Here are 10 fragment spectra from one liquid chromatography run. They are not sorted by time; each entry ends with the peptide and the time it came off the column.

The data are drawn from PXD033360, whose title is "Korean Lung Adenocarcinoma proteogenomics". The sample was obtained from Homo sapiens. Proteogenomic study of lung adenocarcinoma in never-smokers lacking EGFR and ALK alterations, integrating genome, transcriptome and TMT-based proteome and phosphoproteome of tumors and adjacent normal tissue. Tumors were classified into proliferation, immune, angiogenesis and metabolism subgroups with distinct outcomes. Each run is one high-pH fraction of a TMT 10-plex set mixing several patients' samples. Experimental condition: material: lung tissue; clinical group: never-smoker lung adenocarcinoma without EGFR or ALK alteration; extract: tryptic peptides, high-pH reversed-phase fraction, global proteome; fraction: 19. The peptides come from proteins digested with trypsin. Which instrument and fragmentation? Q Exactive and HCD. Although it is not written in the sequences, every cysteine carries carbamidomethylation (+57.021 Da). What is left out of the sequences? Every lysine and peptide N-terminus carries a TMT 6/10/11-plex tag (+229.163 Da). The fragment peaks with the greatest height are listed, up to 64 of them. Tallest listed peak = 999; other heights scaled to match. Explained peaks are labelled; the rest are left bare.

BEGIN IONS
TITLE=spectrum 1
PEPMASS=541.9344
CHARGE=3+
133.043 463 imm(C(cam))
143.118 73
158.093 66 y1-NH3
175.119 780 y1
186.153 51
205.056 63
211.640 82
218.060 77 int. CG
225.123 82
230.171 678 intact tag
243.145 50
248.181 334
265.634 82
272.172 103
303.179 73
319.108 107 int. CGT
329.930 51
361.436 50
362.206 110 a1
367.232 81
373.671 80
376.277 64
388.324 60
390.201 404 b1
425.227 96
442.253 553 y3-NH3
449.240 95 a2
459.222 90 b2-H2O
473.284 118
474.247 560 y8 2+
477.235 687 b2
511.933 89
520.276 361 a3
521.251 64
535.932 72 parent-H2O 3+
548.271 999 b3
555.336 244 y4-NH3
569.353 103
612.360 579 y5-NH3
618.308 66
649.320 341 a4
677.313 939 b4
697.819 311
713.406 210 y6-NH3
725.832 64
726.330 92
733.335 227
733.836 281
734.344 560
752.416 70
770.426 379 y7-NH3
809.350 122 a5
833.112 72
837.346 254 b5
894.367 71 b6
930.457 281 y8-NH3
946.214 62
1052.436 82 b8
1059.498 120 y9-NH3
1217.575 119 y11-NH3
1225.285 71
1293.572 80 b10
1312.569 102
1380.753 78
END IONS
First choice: CSAECGTGIQRR
Reliability: 99%
Retention time: 69.2 min

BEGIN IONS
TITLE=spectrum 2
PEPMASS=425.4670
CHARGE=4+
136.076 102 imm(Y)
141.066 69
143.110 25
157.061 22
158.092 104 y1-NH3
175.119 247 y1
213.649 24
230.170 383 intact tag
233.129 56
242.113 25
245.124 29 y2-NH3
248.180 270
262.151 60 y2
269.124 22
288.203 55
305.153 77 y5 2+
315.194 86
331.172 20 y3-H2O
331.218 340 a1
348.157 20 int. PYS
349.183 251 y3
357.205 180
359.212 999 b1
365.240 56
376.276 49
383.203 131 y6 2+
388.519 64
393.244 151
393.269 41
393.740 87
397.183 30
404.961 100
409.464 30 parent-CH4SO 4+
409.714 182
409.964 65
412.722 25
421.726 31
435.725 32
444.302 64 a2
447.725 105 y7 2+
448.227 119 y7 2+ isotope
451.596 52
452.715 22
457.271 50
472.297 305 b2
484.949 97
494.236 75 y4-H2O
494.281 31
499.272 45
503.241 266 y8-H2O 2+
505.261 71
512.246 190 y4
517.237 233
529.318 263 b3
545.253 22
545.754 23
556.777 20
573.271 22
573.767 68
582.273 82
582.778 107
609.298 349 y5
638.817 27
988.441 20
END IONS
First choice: ELGM(ox)EERPYSSR
Reliability: 90%
Retention time: 74.1 min

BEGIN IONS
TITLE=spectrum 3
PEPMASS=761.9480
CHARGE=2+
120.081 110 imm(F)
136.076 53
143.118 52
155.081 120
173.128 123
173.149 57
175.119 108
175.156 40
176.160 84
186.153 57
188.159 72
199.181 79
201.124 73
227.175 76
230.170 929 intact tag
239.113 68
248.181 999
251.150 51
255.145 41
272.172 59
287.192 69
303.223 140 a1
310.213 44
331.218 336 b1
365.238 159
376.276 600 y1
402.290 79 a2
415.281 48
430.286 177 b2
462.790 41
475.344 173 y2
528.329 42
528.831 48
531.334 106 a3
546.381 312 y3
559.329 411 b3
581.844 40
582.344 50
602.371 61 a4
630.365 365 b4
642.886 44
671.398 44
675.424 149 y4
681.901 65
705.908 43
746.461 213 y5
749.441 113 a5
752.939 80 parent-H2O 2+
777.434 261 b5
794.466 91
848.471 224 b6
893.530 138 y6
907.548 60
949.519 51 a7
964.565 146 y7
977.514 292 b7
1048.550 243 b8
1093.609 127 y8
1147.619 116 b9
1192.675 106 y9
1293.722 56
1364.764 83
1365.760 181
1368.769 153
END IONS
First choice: TVEAFAEAVK
Reliability: 99%
Retention time: 150.1 min

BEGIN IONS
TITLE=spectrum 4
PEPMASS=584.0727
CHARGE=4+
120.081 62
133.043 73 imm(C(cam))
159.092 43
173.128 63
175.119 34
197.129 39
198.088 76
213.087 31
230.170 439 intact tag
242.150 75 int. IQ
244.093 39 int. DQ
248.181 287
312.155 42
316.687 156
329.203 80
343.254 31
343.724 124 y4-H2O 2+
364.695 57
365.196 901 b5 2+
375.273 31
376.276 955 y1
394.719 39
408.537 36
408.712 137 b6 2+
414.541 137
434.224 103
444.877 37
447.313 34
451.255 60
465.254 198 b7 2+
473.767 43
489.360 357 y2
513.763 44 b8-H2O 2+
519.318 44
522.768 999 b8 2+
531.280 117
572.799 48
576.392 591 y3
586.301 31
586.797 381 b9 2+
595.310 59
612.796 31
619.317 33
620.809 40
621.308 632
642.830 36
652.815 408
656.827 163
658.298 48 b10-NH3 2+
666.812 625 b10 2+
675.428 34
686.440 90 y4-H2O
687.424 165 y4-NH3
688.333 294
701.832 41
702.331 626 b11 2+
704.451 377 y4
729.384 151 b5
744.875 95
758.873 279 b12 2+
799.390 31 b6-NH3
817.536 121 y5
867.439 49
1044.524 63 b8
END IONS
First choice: GNRGDSIDQCALIQSIK
Reliability: 99%
Retention time: 143.3 min

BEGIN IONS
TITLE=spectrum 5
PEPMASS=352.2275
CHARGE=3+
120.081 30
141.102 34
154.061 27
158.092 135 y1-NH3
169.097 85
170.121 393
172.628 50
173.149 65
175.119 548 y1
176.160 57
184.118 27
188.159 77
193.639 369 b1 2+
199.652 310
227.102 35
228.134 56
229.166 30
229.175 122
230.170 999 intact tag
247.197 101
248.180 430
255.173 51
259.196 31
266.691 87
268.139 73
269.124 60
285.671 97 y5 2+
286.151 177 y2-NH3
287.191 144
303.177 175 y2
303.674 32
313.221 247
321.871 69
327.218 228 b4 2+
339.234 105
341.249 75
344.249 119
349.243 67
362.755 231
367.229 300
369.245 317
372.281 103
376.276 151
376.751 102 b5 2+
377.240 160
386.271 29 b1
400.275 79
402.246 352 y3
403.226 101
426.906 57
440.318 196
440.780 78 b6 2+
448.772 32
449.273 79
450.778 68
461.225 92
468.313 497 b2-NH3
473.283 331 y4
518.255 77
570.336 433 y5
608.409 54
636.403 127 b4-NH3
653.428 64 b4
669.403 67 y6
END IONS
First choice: RVPAVQR
Reliability: 99%
Retention time: 72.8 min

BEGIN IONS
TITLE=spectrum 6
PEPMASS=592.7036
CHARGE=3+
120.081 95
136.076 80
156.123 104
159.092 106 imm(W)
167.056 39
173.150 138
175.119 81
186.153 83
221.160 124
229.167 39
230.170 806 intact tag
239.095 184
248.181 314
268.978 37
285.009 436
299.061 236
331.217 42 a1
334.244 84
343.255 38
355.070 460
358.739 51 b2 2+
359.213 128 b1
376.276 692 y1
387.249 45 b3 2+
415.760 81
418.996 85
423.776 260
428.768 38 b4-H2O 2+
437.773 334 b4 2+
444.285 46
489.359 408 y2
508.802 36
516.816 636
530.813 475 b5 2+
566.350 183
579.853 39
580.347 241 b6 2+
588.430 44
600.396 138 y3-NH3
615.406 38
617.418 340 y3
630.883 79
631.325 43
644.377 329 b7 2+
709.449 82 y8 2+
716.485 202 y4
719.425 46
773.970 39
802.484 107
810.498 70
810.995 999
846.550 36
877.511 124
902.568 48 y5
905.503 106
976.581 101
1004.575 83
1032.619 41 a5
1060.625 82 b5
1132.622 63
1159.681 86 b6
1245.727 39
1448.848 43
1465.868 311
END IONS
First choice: EKGTWVQLK
Reliability: 99%
Retention time: 129.5 min

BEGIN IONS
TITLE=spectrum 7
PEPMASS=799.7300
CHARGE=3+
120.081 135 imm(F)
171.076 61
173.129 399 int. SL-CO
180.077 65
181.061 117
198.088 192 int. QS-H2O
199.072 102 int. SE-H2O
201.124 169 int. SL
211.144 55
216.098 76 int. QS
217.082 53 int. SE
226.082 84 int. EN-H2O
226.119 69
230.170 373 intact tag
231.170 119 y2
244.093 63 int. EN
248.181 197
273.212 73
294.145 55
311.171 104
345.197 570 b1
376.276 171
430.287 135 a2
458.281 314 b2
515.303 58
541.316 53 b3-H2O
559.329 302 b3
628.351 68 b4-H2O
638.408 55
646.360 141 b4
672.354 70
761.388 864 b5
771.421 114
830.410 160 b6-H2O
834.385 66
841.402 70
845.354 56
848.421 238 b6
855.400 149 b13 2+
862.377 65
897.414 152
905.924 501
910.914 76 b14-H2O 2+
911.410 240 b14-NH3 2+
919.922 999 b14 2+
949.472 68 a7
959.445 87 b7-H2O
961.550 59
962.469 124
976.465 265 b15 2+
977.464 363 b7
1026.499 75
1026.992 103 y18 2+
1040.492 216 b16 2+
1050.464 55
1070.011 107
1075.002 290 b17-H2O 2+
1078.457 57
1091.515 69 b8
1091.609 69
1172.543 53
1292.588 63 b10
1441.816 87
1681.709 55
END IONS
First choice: DITSDSENSNFRNEIQSLV
Reliability: 99%
Retention time: 164.5 min

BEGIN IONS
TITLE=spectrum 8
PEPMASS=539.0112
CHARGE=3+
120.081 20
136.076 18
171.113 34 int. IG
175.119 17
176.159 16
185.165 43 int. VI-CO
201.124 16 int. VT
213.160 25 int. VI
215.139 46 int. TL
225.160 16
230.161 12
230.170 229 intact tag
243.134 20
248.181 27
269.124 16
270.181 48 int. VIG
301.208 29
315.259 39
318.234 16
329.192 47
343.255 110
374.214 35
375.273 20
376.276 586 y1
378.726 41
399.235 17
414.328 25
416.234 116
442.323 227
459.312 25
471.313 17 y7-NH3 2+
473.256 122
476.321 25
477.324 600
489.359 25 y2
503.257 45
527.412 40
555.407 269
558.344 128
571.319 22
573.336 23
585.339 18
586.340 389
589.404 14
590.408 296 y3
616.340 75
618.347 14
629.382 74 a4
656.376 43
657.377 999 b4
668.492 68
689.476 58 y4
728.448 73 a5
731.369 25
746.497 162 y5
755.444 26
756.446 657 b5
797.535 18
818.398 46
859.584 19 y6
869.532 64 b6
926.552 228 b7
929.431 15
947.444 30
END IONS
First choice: EAINVIGVTLK
Reliability: 98%
Retention time: 165.5 min

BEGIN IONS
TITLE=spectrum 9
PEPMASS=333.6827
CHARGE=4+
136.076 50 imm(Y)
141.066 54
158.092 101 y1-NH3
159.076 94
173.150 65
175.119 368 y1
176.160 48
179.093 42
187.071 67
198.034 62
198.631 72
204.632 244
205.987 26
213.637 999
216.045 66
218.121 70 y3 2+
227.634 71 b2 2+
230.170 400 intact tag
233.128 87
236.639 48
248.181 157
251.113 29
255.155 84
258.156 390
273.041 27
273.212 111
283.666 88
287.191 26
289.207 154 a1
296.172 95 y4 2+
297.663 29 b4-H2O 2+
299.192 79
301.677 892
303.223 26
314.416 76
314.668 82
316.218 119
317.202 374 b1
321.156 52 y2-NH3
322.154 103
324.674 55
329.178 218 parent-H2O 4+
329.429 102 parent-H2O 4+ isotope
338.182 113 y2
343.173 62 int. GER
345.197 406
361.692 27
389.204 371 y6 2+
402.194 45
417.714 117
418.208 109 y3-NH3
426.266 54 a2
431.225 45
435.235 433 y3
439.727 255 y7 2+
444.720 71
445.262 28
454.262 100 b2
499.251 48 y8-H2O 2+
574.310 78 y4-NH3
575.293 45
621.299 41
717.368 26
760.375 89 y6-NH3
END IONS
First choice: SHTGERPYR
Reliability: 90%
Retention time: 50.2 min

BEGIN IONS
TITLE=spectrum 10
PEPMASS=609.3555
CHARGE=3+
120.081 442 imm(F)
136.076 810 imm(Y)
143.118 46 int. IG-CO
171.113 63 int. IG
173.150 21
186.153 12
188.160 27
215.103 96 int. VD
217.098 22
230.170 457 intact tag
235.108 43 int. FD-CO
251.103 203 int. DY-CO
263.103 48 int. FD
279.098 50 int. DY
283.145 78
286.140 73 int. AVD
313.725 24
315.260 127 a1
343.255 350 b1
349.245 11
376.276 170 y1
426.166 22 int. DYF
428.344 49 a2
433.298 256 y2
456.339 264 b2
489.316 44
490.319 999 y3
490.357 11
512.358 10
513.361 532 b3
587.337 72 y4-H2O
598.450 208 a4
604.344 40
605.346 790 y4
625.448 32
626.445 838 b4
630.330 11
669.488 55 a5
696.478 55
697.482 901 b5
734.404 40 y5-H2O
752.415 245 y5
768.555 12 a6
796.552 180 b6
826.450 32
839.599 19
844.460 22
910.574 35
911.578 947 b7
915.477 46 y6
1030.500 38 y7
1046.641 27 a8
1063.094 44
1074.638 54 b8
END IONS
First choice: LIGLAVDYFDGGK
Reliability: 99%
Retention time: 177.4 min